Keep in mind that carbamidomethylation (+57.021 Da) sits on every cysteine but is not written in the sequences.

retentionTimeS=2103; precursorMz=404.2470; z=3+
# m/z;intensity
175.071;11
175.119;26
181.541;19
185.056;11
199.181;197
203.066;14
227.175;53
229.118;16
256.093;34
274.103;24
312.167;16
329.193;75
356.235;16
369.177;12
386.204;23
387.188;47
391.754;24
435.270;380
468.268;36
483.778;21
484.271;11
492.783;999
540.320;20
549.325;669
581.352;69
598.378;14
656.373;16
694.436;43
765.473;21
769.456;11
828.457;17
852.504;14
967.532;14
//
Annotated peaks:
175.119	y1 +R
329.193	y3 +PG
598.378	y5 +LR
356.235	y6²⁺ +L
391.754	y7²⁺ +A
435.270	y8²⁺ +S
492.783	y9²⁺ +D
549.325	y10²⁺ +L
227.175	b2 +IL
312.167	y3-NH3
468.268	y4-NH3
581.352	y5-NH3
694.436	y6-NH3
765.473	y7-NH3
852.504	y8-NH3
967.532	y9-NH3
483.778	y9-H2O²⁺
484.271	y9-NH3²⁺
540.320	y10-H2O²⁺
199.181	a2
175.071	internal DS-CO
185.056	internal DS-H2O
203.066	internal DS
229.118	internal LD
256.093	internal DSA-H2O
274.103	internal DSA
387.188	internal LDSA
First choice: ILDSALLRPGR (99%)
Modifications: none
Calculated monoisotopic mass: 1209.7194 Da
Precursor error: -0.2 ppm
Intensity explained: 97%
Bonds covered: 8 of 10
Taxon: Homo sapiens
Measured neutral mass: 1209.719 Da
Order not shown by the fragments: L7-R8, P9-G10

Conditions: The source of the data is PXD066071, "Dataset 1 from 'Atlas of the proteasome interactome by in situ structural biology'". The sample originates from Homo sapiens. Sample details: treatment: in situ SDA crosslinking with UV; fraction: SEC fraction 9. Enzyme used for proteolysis: trypsin. Spectra from Orbitrap Eclipse.